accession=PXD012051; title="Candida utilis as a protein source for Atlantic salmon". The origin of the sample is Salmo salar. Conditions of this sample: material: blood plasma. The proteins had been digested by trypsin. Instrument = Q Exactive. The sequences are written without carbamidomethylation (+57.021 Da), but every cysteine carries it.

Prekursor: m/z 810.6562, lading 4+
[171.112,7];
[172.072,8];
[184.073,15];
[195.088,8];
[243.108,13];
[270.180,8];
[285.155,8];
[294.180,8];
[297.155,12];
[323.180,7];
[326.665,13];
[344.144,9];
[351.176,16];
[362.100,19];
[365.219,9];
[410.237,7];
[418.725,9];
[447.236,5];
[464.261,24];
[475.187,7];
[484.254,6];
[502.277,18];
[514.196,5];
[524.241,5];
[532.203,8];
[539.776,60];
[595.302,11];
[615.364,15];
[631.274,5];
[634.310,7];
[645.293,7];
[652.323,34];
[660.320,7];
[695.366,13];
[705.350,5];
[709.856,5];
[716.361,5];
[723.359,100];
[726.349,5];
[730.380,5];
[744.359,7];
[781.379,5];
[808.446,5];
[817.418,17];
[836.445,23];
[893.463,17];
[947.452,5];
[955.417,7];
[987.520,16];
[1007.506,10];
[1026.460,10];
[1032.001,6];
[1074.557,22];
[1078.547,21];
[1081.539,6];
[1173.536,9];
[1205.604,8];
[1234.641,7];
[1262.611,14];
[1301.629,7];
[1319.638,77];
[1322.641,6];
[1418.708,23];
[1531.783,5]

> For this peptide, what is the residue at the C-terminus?
Lysine, written K.

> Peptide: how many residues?
Its length is 33 residues.

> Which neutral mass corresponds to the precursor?
Applying (m/z − 1.00728) × 4 yields 3238.596 Da.

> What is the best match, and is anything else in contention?
HGGVIMGAIGNAVGLMDDLVGGMSGLSDLHAFK (secure, 99%)

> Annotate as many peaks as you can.
723.359 b8; 1319.638 y13; 539.776 b12²⁺; 652.323 b7; 464.261 b5; 836.445 b9; 1418.708 y14; 1074.557 y10; 1078.547 b12; 362.100 internal MDD; 502.277 y4; 893.463 b10; 817.418 y7; 351.176 b4; 987.520 y9; 615.364 y5; 1262.611 y12; 243.108 internal GNA; 695.366 a8; 326.665 b7²⁺; 595.302 b6; 1007.506 b11; 365.219 y3; 344.144 internal DDL; 418.725 b9²⁺; 195.088 b2; 285.155 internal IGN; 294.180 y2; 1205.604 y11; 270.180 internal GVI; 172.072 internal GN; 475.187 internal LMDD; 1234.641 b14; 323.180 a4; 1301.629 y13-H2O; 660.320 y13²⁺; 634.310 b7-H2O; 171.112 internal IG; 1032.001 y20²⁺; 1081.539 y21²⁺; 730.380 y6; 705.350 b8-H2O; 1531.783 y15; 709.856 y14²⁺; 808.446 a9; 447.236 b10²⁺

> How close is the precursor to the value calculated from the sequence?
Error in ppm: +0.6 (calculated m/z 810.6557).

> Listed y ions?
y2, y3, y4, y5, y6, y7, y9, y10, y11, y12, y13, y14, y15, y20 and y21.